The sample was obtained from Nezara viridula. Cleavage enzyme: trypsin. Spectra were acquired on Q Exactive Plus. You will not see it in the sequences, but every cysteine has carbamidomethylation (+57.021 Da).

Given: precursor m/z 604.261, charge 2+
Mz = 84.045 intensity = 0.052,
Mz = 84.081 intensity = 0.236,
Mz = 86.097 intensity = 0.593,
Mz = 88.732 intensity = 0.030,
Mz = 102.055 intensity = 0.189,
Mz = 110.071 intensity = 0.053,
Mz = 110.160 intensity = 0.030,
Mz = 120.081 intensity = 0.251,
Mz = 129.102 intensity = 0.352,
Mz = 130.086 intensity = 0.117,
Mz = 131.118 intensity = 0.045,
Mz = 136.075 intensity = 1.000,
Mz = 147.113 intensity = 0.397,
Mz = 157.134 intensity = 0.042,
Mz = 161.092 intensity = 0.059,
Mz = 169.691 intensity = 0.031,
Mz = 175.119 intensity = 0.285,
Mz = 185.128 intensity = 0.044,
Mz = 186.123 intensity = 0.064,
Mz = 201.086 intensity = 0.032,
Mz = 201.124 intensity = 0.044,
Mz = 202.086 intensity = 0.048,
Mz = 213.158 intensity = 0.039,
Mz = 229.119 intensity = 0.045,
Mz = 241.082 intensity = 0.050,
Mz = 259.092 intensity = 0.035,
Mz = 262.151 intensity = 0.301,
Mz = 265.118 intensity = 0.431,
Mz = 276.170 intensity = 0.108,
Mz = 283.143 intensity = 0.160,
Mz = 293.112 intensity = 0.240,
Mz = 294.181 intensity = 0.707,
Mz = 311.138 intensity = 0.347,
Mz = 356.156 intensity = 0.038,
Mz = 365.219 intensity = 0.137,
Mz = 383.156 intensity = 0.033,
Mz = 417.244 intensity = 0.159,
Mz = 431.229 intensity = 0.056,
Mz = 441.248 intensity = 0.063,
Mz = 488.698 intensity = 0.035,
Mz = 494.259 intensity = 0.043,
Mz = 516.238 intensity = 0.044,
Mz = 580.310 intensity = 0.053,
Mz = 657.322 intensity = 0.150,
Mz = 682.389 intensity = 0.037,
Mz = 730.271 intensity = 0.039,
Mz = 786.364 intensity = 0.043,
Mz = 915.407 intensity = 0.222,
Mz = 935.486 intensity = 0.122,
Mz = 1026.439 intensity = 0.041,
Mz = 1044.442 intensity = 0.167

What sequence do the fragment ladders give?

The 2+ precursor at m/z 604.261 corresponds to a neutral mass of 1206.507 Da.

In the y series, reading runs from the C-terminus and begins at water plus a proton (19.018):
y1 147.113: +128.095 = K
y2 294.181: +147.068 = F
y3 365.219: +71.038 = A
y4 494.259: +129.040 = E
y5 657.322: +163.063 = Y
y6 786.364: +129.042 = E
y7 915.407: +129.043 = E
y8 1044.442: +129.035 = E
Subtracting the last y ion from MH+: 163.07 = Y

Record: peptide YEEEYEAFK, matched; mass 1206.508 Da, calculated.

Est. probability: 0.99
Peak assignments:
m/z 84.045: Imm-E-H2O
m/z 84.081: Imm-K-NH3
m/z 102.055: Imm-E
m/z 120.081: Imm-F
m/z 129.102: y1-H2O+
m/z 130.086: y1-NH3+
m/z 136.075: Imm-Y
m/z 147.113: y1+
m/z 201.086: internal-EA
m/z 241.082: internal-EE-H2O
m/z 259.092: internal-EE
m/z 265.118: a2+
m/z 276.170: y2-H2O+
m/z 293.112: b2+
m/z 294.181: y2+
m/z 365.219: y3+
m/z 494.259: y4+
m/z 657.322: y5+
m/z 786.364: y6+
m/z 915.407: y7+
m/z 1026.439: y8-H2O+
m/z 1044.442: y8+